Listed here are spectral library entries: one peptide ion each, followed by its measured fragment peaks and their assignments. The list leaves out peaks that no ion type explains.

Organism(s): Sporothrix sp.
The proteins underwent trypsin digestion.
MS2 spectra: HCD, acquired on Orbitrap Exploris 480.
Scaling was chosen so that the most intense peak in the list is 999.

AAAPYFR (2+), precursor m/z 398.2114
120.081 999 imm F
136.076 144 imm Y
143.082 684 b2
158.093 91 y1-NH3
175.119 320 y1
214.119 84 b3
291.655 374 y4²⁺
322.188 101 y2
485.249 181 y3
582.305 422 y4
653.347 167 y5
How sure: 0.98

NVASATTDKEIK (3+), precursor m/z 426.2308
129.102 361 y1-H2O
130.086 174 y1-NH3
131.081 248 AS-CO internal
141.066 36 AS-H2O internal
143.118 46 VA-CO internal
147.113 276 y1
155.083 29 AT-H2O internal
159.076 213 AS internal
171.113 49 VA internal
173.092 47 AT internal
186.124 999 a2
214.119 176 b2
244.131 40 DK internal
260.196 247 y2
268.130 61 b3-NH3
367.208 47 y6²⁺
371.231 66 y3-H2O
373.175 30 DKE internal
408.727 57 y7-H2O²⁺
417.731 176 y7²⁺
453.251 213 y8²⁺
487.763 87 y9-H2O²⁺
496.768 139 y9²⁺
517.334 122 y4
523.277 71 y10-H2O²⁺
532.284 123 y10²⁺
632.368 108 y5
733.418 173 y6
834.460 223 y7
905.493 133 y8
992.532 34 y9
How sure: 0.99

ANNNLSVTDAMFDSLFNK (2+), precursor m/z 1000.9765
120.081 150 imm F
129.102 192 y1-H2O
147.113 125 y1
169.061 100 b2-NH3
186.087 398 b2
201.098 100 NN-CO internal
228.134 92 NL internal
229.093 553 NN internal
244.129 82 y2-NH3
261.156 403 y2
283.104 165 b3-NH3
300.130 191 b3
342.177 180 NNL internal
343.134 117 NNN internal
386.177 110 a4
397.146 319 b4-NH3
408.225 497 y3
414.173 488 b4
499.263 199 a5
510.230 239 b5-NH3
521.309 207 y4
527.258 535 b5
597.261 155 b6-NH3
608.342 537 y5
695.348 105 b7-H2O
696.335 97 b7-NH3
723.366 314 y6
870.436 392 y7
1072.514 369 y9
1187.540 319 y10
1288.588 999 y11
1387.660 447 y12
1456.674 88 y13-H2O
1457.667 100 y13-NH3
1474.692 952 y13
1587.769 186 y14
How sure: 0.99

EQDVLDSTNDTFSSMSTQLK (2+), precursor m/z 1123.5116
147.113 92 y1
187.108 208 DV-CO internal
215.103 67 DV internal
230.114 207 a2
240.098 322 b2-H2O
258.109 133 b2
260.197 93 y2
328.188 66 DVL internal
355.125 999 b3-H2O
373.136 374 b3
388.259 67 y3
444.209 124 a4
454.192 305 b4-H2O
472.203 306 b4
489.309 100 y4
567.278 86 b5-H2O
576.338 256 y5
585.289 66 b5
707.379 139 y6
794.415 166 y7
881.448 215 y8
1011.465 75 y9-NH3
1028.510 200 y9
1129.549 215 y10
1244.596 123 y11
1358.642 179 y12
1459.673 154 y13
1546.696 272 y14
1643.724 72 y15-H2O
1644.730 94 y15-NH3
1661.737 404 y15
1774.836 255 y16
How sure: 0.99